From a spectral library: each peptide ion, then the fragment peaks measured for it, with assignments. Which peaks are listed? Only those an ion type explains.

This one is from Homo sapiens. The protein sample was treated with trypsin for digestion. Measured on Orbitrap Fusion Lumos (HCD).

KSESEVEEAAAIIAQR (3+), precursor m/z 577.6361
mass = 175.119, y = 66, assignment = y1;
mass = 374.215, y = 48, assignment = y3;
mass = 487.299, y = 100, assignment = y4;
mass = 530.743, y = 19, assignment = b10++;
mass = 561.250, y = 24, assignment = b5;
mass = 600.382, y = 40, assignment = y5;
mass = 660.320, y = 40, assignment = b6;
mass = 671.420, y = 78, assignment = y6;
mass = 742.458, y = 25, assignment = y7;
mass = 789.361, y = 51, assignment = b7;
mass = 918.406, y = 78, assignment = b8;
mass = 989.442, y = 46, assignment = b9;
mass = 1060.477, y = 23, assignment = b10;
mass = 1131.519, y = 52, assignment = b11
Assignment confidence: almost certain, 99%